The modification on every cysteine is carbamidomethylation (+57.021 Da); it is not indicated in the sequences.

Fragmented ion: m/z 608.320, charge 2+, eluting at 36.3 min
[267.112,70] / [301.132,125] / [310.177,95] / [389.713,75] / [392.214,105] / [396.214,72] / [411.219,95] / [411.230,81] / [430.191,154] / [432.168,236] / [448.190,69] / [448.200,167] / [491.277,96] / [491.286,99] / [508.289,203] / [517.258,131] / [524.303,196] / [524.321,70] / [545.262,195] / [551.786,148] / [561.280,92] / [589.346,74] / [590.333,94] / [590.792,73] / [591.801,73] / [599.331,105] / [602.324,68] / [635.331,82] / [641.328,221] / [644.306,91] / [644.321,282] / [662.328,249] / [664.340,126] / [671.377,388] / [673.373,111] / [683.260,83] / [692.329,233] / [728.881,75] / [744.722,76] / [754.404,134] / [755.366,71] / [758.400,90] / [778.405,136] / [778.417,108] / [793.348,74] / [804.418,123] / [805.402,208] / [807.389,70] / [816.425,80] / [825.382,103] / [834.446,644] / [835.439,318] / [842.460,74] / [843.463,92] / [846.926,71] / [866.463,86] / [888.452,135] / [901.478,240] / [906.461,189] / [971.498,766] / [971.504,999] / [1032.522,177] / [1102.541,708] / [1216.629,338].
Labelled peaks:
y2	310.18
y3	411.22
internal MHY	432.17
internal HYF	448.20
a4	517.26
y4	524.30
b4	545.26
internal HYFL	561.28
y5	671.38
b5	692.33
b6	805.40
y6-H2O	816.43
y6	834.45
b7-H2O	888.45
b7	906.46
y7	971.50
y8	1102.54
Peptide matches: {"LMHYFLTYK": "confident, 99%"}
Formula: C60H86N12O13S; Theoretical neutral mass: 1214.6158 Da; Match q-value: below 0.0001; Stretches of unproven order: Y8-K9

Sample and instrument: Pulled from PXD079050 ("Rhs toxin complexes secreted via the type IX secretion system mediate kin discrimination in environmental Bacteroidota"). Species: Chryseobacterium nematophagum. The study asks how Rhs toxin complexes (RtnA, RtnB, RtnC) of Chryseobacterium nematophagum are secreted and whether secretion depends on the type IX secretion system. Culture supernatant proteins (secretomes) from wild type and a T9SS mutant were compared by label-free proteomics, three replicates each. Recorded for this sample: material: culture supernatant (secreted proteins); genotype: wild type; time: overnight culture; extract: TCA precipitation. The digesting enzyme was trypsin. The instrument used was timsTOF HT.